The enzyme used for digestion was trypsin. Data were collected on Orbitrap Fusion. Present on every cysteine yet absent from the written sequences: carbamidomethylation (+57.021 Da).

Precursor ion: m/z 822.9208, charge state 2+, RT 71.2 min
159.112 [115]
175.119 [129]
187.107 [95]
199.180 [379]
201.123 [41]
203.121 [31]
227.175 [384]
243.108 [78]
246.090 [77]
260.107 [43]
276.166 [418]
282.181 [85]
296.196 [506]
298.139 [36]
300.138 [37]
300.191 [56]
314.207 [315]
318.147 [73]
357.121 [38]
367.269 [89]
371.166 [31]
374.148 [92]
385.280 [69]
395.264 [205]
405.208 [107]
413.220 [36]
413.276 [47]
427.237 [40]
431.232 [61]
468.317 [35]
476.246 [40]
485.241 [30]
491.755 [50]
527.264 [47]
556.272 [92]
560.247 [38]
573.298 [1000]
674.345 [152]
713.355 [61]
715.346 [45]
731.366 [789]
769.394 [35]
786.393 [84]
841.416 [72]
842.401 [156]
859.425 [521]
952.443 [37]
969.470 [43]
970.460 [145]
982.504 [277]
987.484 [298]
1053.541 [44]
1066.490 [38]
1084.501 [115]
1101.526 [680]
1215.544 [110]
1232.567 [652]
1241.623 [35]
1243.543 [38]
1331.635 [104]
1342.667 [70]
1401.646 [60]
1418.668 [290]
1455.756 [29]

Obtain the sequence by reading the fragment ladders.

Neutral precursor mass: 1643.827 Da, from m/z 822.9208 at charge 2+.

The y ions, taken from the C-terminus, build up from water plus a proton (19.018):
y1 175.119: +156.101 = R
y2 276.166: +101.047 = T
y3 405.208: +129.042 = E
y4 476.246: +71.038 = A
y5 573.298: +97.052 = P
y6 674.345: +101.047 = T
y7 731.366: +57.021 = G
y8 859.425: +128.059 = Q
y9 987.484: +128.059 = Q
y10 1101.526: +114.042 = N
y11 1232.567: +131.041 = M
y12 1331.635: +99.068 = V
y13 1418.668: +87.033 = S
Difference between MH+ and the last y ion: 226.17 = maybe L/I + L/I

From a start of one proton (1.007), the b ions read from the N-terminal end:
b2 227.175: +226.168 = maybe L/I + L/I
b3 314.207: +87.032 = S
b4 413.276: +99.069 = V

These singly charged ions give only part of the sequence: [gap 226.168]SVMNQQGTPAETR.

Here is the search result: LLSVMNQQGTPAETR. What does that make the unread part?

LL accounts for the 226.168 gap (calc. 226.168).
The whole peptide comes to 1643.830 Da, against 1643.827 measured.

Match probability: 99%
Fragment ions: 175.119 (y1+); 276.166 (y2+); 405.208 (y3+); 476.246 (y4+); 573.298 (y5+); 674.345 (y6+); 731.366 (y7+); 859.425 (y8+); 987.484 (y9+); 1101.526 (y10+); 1232.567 (y11+); 1331.635 (y12+); 1418.668 (y13+); 227.175 (b2+); 314.207 (b3+); 413.276 (b4+); 556.272 (y5-NH3+); 713.355 (y7-H2O+); 841.416 (y8-H2O+); 842.401 (y8-NH3+); 969.470 (y9-H2O+); 970.460 (y9-NH3+); 485.241 (y9-H2O++); 1084.501 (y10-NH3+); 1215.544 (y11-NH3+); 1401.646 (y13-NH3+); 296.196 (b3-H2O+); 395.264 (b4-H2O+); 769.394 (b7-NH3+); 199.180 (a2+); 385.280 (a4+); 159.112 (int(SV-CO)); 187.107 (int(SV)); 201.123 (int(LS)); 243.108 (int(NQ)); 246.090 (int(MN)); 282.181 (int(LSV-H2O)); 298.139 (int(PAE)); 300.138 (int(SVM-H2O)); 300.191 (int(LSV)); 318.147 (int(SVM)); 371.166 (int(NQQ)); 431.232 (int(LSVM))
Apparently also in the isolation window: MQNNPNTTLITSTAPVATSTHGGR (3+), giving 260.107 (b2+); 374.148 (b3+); 527.264 (y5+); 715.346 (y7+); 982.504 (y10+); 1053.541 (y11+); 1241.623 (y13+); 1342.667 (y14+); 1455.756 (y15+)